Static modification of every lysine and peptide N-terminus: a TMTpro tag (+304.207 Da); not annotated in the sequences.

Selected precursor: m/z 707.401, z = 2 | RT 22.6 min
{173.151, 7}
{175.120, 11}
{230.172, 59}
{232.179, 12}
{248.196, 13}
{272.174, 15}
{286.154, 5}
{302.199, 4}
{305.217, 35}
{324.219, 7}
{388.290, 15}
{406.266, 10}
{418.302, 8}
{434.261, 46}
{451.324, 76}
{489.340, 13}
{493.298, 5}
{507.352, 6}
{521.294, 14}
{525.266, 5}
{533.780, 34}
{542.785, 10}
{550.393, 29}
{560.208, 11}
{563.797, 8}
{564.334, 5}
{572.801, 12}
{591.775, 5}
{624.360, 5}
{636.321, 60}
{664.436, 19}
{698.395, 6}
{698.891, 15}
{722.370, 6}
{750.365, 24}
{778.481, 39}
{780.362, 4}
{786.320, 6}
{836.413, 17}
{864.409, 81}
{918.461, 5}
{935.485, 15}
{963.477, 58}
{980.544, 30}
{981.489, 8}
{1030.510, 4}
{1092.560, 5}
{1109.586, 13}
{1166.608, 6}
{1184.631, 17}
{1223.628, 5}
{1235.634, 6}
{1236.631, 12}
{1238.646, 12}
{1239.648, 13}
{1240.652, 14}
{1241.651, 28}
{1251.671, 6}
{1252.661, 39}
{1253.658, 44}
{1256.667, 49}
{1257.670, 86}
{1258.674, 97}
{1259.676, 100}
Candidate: ESDNNVK [very high]
Mods: only the fixed ones | Matched intensity: 41% | Source protein: Coatomer subunit beta (Copb1, Q9JIF7) | Location: 292-298 | Organism: Mus musculus | Measured neutral mass: 1412.787 Da | Residues whose order the peaks leave open: none
Fragment ions: intact tag 305.217, a1 406.266, b1 434.261, y1 451.324, a2 493.298, b2 521.294, y2 550.393, b3 636.321, y3 664.436, p-18^2 698.395, p-17^2 698.891, a4 722.370, b4 750.365, y4 778.481, a5 836.413, b5 864.409, a6 935.485, b6 963.477, y6 980.544

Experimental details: The sample was sourced from Mus musculus. Experimental condition: run type: fraction series; material: neocortex; fraction: basic pH fraction 42. Proteolysis: trypsin. MS instrument: Orbitrap Exploris 480 | fragmentation: HCD.